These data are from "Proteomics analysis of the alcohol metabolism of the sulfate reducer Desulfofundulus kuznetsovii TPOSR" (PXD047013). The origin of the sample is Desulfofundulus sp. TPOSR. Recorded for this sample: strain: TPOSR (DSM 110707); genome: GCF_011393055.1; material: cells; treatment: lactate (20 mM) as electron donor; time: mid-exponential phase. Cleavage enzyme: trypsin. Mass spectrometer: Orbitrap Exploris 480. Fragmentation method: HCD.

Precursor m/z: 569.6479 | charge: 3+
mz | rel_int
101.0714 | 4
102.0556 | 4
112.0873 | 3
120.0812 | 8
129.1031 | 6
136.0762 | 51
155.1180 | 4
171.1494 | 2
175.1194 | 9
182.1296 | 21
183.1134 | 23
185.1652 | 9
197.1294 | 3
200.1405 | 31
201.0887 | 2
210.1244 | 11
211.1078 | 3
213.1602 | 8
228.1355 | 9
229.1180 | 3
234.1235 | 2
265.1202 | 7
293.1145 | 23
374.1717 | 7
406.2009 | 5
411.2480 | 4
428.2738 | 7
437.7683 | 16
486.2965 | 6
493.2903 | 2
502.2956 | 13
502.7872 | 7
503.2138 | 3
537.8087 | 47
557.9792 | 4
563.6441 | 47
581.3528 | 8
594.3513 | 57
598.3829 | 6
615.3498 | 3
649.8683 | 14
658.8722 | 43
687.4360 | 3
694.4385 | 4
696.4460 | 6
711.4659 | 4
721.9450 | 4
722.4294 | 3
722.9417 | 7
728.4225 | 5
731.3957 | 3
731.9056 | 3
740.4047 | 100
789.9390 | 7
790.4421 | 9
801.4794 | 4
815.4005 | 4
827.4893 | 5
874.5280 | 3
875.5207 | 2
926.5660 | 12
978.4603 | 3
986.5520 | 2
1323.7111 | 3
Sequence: QVYELAEYLGIPRR - very strong
Elemental formula: C78H123N21O22
Monoisotopic mass: 1705.9152 Da
Precursor mass error: +3.9 ppm
Intensity explained: 76%
Bond coverage: 10 of 13
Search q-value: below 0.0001
Protein match: NH(3)-dependent NAD(+) synthetase (nadE, A0A1M6H6M7)
Measured neutral mass: 1705.922 Da
Order not fixed by the main ion series: A6-E7, G10-I11, P12-R13
Fragment matches: {"y1": 175.12, "y3": 428.27, "y5": 598.38, "y6": 711.47, "y7": 874.53, "y7^2": 437.77, "y9^2": 537.81, "y10^2": 594.35, "y11^2": 658.87, "y12^2": 740.40, "y13^2": 789.94, "b2": 228.14, "y3-NH3": 411.25, "y5-NH3": 581.35, "y6-NH3": 694.44, "y8-NH3": 986.55, "y11-H2O^2": 649.87, "y12-H2O^2": 731.40, "b2-H2O": 210.12, "b2-NH3": 211.11, "b3-NH3": 374.17, "b4-NH3": 503.21, "b7-H2O": 815.40, "b8-H2O": 978.46, "a1": 101.07, "a2": 200.14, "p-H2O^3": 563.64, "int. AE": 201.09, "int. YE-CO": 265.12, "int. YE": 293.11, "int. YEL": 406.20, "immonium E": 102.06, "immonium R-NH3": 112.09, "immonium Y": 136.08, "y13^2 13C": 790.44}